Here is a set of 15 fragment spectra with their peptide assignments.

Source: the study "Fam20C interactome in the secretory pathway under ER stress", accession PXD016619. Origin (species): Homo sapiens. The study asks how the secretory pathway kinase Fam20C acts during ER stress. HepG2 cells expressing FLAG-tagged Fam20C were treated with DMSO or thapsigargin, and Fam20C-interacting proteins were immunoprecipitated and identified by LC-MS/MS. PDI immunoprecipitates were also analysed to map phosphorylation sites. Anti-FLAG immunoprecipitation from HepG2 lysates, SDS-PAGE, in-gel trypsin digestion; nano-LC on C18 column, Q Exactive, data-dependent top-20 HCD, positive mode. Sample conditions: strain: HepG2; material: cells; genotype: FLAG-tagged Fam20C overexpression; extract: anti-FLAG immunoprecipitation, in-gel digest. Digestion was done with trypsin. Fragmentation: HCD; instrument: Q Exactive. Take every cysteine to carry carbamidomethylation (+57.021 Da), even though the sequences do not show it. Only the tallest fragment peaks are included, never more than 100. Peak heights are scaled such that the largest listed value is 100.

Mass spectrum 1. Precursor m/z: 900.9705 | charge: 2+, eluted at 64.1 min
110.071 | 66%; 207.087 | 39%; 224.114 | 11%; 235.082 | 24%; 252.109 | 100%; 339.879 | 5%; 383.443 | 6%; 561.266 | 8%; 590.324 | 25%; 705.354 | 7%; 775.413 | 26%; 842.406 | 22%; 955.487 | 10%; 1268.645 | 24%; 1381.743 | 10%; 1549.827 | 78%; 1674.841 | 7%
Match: HNPAIEALLHDLSSQR
ID confidence: probable
Fragment matches:
b2 252.109
y14 1549.827
H immonium 110.071
y14 2+ 775.413
y5 590.324
y11 1268.645
b2-NH3 235.082
y7 842.406
a2 224.114
y12 1381.743
y8 955.487
y6 705.354

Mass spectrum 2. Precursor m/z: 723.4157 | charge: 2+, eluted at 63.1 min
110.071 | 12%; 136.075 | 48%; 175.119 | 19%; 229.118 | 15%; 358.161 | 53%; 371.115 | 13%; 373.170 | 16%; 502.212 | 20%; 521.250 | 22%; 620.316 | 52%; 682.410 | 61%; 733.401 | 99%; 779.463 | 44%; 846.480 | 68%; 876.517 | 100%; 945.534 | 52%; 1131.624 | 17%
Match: LEDLVPPPPIIDK
ID confidence: probable
Fragment matches:
y8 876.517
y6 682.410
b3 358.161
y7 779.463

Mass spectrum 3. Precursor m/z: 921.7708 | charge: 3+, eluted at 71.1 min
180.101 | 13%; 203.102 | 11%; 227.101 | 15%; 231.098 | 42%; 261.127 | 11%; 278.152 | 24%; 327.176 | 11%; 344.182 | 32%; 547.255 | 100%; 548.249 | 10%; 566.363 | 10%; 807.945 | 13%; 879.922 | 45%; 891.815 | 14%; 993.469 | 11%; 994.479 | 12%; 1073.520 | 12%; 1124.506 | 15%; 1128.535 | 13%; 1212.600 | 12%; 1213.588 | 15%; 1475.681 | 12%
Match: TELM[Oxidation]QASLDPSVTHLMGLFEPGDMK
ID confidence: probable
Fragment matches:
y5 547.255
y16 2+ 879.922
b2 231.098
b3 344.182
y2 278.152
internal EP 227.101
y10 1124.506
y21-NH3 2+ 1128.535
y9 iso1 994.479
y13 1475.681
y2-NH3 261.127
y9 993.469
a2 203.102

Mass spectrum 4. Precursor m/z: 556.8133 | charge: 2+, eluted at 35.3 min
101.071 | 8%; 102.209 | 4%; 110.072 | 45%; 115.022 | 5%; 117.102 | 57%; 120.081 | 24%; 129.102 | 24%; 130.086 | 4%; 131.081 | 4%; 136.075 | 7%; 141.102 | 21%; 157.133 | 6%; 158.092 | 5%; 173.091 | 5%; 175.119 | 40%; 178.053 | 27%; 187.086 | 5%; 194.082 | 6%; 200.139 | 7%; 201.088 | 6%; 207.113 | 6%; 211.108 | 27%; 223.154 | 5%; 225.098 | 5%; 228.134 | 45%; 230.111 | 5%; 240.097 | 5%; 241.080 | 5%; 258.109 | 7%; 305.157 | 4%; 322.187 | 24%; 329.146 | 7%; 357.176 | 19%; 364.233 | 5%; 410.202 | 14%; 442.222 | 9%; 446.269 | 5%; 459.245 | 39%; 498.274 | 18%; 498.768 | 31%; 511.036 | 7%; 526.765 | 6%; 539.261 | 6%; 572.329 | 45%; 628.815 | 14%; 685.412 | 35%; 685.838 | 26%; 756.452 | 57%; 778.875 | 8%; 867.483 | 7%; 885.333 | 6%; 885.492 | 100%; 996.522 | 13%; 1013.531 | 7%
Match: VQEAIIHFR
ID confidence: confident
Fragment matches:
y7 885.492
y6 756.452
H immonium 110.072
b2 228.134
y4 572.329
y1 175.119
y3 459.245
y5 685.412
y8-NH3 2+ 498.768
b2-NH3 211.108
F immonium 120.081
y2 322.187
b3 357.176
y8-H2O 2+ 498.274
b4-H2O 410.202
y8-NH3 996.522
y3-NH3 442.222
Q immonium 101.071
internal QEA 329.146
y7-H2O 867.483
a2 200.139
internal QE 258.109
internal EA 201.088
internal QE-H2O 240.097
internal QE-CO 230.111
internal IIH 364.233
y1-NH3 158.092
internal EA-CO 173.091
y2-NH3 305.157

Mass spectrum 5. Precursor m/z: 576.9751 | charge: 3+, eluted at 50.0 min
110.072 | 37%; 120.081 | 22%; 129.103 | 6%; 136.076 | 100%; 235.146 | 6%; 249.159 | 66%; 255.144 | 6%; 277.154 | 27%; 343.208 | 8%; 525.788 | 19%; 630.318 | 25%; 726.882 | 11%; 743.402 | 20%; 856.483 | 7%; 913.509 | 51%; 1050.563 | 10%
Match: IYVMATHGILSAEAPR
ID confidence: probable
Fragment matches:
Y immonium 136.076
a2 249.159
y9 913.509
H immonium 110.072
b2 277.154
y6 630.318
y7 743.402
y10 2+ 525.788
y14 2+ 726.882
y10 1050.563
y3 343.208
y8 856.483
y2-NH3 255.144

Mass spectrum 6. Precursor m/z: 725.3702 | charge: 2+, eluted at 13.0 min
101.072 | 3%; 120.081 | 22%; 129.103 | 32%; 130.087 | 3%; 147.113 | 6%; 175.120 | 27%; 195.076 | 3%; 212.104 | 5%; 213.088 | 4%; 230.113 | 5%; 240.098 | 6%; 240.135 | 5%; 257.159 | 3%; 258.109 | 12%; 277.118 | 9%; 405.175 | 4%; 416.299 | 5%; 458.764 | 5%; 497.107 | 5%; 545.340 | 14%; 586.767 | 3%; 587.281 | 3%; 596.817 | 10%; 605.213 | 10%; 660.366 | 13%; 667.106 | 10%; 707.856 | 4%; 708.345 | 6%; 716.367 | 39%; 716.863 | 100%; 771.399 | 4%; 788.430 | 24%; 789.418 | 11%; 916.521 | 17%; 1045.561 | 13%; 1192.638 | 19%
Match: QEFEKQDELKR
ID confidence: confident
Fragment matches:
p-NH3 2+ 716.863
p-H2O 2+ 716.367
y1 175.120
y6 788.430
F immonium 120.081
y9 1192.638
y7 916.521
y4 545.340
y8 1045.561
y5 660.366
b2 258.109
y9 2+ 596.817
internal EF 277.118
b2-H2O 240.098
y7 2+ 458.764
a2 230.113
y3 416.299
y6-NH3 771.399
b3 405.175
internal KQ 257.159
a1 101.072

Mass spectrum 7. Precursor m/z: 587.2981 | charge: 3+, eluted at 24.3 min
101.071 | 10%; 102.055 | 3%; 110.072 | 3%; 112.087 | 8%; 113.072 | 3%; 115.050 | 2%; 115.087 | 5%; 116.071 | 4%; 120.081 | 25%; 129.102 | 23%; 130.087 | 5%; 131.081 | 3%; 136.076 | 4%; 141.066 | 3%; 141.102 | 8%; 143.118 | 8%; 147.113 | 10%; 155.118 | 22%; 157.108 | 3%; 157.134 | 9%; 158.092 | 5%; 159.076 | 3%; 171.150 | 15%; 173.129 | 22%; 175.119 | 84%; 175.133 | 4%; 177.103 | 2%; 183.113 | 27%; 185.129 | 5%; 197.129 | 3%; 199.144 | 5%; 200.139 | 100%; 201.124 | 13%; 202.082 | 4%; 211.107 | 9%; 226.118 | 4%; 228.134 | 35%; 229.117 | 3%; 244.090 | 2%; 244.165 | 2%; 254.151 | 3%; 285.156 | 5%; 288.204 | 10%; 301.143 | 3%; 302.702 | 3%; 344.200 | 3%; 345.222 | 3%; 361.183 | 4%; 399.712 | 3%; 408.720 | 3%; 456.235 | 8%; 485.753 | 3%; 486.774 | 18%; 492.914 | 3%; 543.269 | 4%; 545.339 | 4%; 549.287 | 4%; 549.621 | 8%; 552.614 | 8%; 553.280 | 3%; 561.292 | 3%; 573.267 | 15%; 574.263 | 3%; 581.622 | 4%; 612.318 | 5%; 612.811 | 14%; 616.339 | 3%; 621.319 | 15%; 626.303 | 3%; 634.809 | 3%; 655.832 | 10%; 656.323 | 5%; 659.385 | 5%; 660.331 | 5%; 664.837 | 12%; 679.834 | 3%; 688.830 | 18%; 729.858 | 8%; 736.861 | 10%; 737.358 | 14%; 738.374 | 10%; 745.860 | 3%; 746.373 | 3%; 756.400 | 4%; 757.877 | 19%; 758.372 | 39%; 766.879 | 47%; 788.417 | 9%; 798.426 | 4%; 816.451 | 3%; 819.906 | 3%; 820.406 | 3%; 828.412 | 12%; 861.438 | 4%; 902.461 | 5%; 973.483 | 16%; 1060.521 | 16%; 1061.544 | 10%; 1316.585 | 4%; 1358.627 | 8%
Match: NLGFSPGDREENIRR
ID confidence: confident
Fragment matches:
a2 200.139
y1 175.119
y13 2+ 766.879
y13-NH3 2+ 758.372
b2 228.134
F immonium 120.081
y13-H2O 2+ 757.877
y7 2+ 486.774
y10 2+ 621.319
y10-NH3 2+ 612.811
y11 2+ 664.837
y12 2+ 738.374
y11-H2O 2+ 655.832
b2-NH3 211.107
R-NH3 immonium 112.087
y12-NH3 2+ 729.858
b3 285.156
y11-NH3 2+ 656.323
y1-NH3 158.092
y10-H2O 2+ 612.318
p-NH3 3+ 581.622
y6-H2O 798.426
y14 3+ 549.287
b12 1316.585
y1-H2O 157.108
y6 2+ 408.720
E immonium 102.055
y6-H2O 2+ 399.712
y5 2+ 344.200

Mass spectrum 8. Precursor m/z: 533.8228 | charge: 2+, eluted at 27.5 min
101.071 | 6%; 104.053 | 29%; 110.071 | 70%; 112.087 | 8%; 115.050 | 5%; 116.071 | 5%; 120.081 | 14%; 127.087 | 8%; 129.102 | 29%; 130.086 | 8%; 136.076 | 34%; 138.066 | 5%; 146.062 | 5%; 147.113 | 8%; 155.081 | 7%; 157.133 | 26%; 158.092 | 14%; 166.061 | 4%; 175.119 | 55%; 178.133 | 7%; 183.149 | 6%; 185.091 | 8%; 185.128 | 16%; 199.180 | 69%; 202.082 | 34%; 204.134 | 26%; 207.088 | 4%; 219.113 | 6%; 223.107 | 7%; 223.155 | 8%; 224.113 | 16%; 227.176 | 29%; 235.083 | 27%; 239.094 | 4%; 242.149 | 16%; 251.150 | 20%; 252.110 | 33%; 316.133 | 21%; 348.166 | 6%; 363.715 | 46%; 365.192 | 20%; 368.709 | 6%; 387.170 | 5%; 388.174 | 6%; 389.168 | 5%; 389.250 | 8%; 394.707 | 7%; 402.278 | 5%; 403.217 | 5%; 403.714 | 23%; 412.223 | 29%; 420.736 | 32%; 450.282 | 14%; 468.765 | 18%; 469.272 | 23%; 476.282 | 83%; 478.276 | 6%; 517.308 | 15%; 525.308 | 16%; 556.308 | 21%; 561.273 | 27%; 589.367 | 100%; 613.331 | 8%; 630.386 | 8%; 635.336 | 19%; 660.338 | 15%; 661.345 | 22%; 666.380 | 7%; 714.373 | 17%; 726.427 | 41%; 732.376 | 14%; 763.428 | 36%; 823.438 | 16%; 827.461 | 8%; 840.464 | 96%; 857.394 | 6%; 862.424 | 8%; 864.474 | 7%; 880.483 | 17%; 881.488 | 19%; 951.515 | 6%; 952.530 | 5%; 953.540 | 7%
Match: ILNHLSTLR
ID confidence: confident
Fragment matches:
y5 589.367
y7 840.464
y4 476.282
H immonium 110.071
a2 199.180
y1 175.119
y6 2+ 363.715
y6 726.427
internal NH 252.110
y7 2+ 420.736
y7-NH3 2+ 412.223
b2 227.176
internal HL 251.150
internal LNH 365.192
y8-NH3 2+ 468.765
y7-NH3 823.438
internal NH-CO 224.113
p-NH3 2+ 525.308
y1-NH3 158.092
a4 450.282
R-NH3 immonium 112.087
y3 389.250
internal HL-CO 223.155
y8 953.540
b4 478.276

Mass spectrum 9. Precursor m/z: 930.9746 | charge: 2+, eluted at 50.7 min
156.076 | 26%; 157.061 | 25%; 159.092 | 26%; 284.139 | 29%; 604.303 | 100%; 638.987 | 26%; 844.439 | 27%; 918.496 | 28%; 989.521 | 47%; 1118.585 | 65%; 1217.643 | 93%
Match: SSPWSVVEASVKPGSSTR
ID confidence: probable
Fragment matches:
y6 604.303
y12 1217.643
y11 1118.585
internal PW 284.139
y9 918.496
W immonium 159.092
b2-H2O 157.061

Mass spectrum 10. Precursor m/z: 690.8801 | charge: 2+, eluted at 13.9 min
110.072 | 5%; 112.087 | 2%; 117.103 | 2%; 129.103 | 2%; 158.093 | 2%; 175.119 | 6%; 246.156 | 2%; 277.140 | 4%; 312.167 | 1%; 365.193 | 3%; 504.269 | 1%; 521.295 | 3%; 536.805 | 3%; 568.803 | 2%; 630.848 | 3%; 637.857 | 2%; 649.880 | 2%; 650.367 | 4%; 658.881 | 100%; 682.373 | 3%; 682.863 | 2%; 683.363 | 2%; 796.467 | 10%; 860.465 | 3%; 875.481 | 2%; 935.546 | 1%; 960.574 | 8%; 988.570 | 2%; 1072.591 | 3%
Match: VQHRPSGLIM[Oxidation]AR
ID confidence: confident
Fragment matches:
p-CH4SO 2+ 658.881
y8-CH4SO 796.467
a9 960.574
y1 175.119
H immonium 110.072
y8 860.465
p-NH3 2+ 682.373
b4 521.295
b3 365.193
b9 988.570
y10-NH3 2+ 568.803
y2 246.156
b8 875.481
y1-NH3 158.093
R-NH3 immonium 112.087
b4-NH3 504.269

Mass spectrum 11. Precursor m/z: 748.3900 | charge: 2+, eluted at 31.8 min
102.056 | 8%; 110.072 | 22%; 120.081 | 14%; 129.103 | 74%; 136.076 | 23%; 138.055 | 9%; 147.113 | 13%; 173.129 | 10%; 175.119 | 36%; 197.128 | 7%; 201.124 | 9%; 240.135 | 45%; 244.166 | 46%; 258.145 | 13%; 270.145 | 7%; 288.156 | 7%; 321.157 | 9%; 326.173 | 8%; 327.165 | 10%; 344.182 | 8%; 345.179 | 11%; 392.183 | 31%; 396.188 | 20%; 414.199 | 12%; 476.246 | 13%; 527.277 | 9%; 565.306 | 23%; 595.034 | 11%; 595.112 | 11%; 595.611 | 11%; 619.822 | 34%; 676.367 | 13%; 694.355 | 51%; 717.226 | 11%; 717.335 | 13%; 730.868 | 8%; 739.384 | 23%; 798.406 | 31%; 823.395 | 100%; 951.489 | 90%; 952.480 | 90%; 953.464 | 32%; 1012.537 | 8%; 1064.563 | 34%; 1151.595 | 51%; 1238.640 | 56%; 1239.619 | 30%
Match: GSLSSLKEEGGLYR
ID confidence: confident
Fragment matches:
y7 823.395
y8 951.489
y11 1238.640
y10 1151.595
y6 694.355
b3-H2O 240.135
y1 175.119
y9 1064.563
y11 2+ 619.822
Y immonium 136.076
y5 565.306
p-H2O 2+ 739.384
y12 2+ 676.367
b3 258.145
y8 2+ 476.246
b5-H2O 414.199
b4 345.179
internal SL-CO 173.129
b4-H2O 327.165
internal SL 201.124
b6-H2O 527.277
y2-NH3 321.157
E immonium 102.056
internal SLS-H2O 270.145
internal SLS 288.156

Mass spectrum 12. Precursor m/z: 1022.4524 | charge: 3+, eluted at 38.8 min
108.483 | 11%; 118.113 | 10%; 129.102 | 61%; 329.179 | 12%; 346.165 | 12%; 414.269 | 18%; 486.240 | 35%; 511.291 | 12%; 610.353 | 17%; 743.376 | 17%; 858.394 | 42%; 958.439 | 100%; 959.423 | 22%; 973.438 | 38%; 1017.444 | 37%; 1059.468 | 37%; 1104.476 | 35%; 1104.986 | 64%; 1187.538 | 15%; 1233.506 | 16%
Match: KAEWEVDPDYCEEVKQTPPYDSSHR
ID confidence: probable
Fragment matches:
y8 958.439
y18 2+ iso1 1104.986
b7 858.394
y9 1059.468
y18 2+ 1104.476
y4 486.240
b6 743.376
y10 1187.538
b3 329.179

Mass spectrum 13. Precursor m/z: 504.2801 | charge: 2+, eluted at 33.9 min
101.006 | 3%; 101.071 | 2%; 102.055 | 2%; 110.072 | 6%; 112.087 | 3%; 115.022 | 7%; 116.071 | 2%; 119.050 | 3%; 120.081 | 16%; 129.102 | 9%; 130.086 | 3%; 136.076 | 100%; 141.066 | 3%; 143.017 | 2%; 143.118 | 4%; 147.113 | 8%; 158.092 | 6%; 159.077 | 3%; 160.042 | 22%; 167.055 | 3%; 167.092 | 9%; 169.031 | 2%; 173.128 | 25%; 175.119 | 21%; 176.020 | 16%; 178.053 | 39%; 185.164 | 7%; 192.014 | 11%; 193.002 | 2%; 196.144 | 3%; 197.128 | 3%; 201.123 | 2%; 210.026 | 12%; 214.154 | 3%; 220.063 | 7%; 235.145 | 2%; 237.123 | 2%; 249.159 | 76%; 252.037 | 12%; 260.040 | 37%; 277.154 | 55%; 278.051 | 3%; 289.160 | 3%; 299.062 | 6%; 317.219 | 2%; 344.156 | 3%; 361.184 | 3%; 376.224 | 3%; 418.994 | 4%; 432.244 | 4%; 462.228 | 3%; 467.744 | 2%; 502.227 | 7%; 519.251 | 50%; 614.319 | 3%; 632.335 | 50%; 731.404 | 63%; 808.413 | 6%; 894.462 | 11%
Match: LYVIGTGER
ID confidence: confident
Fragment matches:
Y immonium 136.076
a2 249.159
y7 731.404
b2 277.154
y5 519.251
y6 632.335
y1 175.119
y8 894.462
y5-NH3 502.227
y1-NH3 158.092
y4 462.228
y3-NH3 344.156
internal GT 159.077
y6-H2O 614.319
b3 376.224
R-NH3 immonium 112.087
internal GT-H2O 141.066
y3 361.184
E immonium 102.055

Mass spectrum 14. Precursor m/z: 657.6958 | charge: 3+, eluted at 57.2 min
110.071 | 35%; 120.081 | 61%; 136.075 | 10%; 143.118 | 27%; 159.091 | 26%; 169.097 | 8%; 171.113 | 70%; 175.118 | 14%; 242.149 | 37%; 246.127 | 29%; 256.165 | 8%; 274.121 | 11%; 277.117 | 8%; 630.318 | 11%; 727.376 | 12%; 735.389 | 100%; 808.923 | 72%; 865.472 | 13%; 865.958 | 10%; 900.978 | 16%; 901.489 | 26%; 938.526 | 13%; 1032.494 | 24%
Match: VAALFPALRPGGFQAHYR
ID confidence: probable
Fragment matches:
y13 2+ 735.389
y14 2+ 808.923
b2 171.113
F immonium 120.081
b3 242.149
H immonium 110.071
a2 143.118
y9 1032.494
y16 2+ 900.978
y1 175.118
y15 2+ 865.472
Y immonium 136.075
internal AAL 256.165
internal PA 169.097

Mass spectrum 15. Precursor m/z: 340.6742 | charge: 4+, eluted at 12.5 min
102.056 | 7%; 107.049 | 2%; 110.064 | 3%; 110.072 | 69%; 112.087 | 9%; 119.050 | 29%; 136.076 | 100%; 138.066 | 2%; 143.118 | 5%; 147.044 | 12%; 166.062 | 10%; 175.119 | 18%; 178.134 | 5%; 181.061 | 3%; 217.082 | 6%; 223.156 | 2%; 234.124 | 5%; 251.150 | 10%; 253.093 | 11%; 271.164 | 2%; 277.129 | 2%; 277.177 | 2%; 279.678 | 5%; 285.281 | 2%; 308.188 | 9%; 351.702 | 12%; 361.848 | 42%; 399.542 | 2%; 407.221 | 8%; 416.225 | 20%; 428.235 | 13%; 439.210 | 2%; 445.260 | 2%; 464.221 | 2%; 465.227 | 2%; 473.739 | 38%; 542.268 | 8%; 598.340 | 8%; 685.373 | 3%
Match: YLHDESGLNRR
ID confidence: confident
Fragment matches:
Y immonium 136.076
H immonium 110.072
y9 3+ 361.848
y8 2+ 473.739
y7 2+ 416.225
y1 175.119
y3-NH3 428.235
y6 2+ 351.702
internal HD 253.093
internal LH 251.150
y5 2+ 308.188
R-NH3 immonium 112.087
y9 2+ 542.268
y7-H2O 2+ 407.221
y5-NH3 598.340
E immonium 102.056
internal ES 217.082
y4 2+ 279.678
y6-NH3 685.373
y8-NH3 2+ 465.227
internal LH-CO 223.156
y10 3+ 399.542
y3 445.260
y4-NH3 2+ 271.164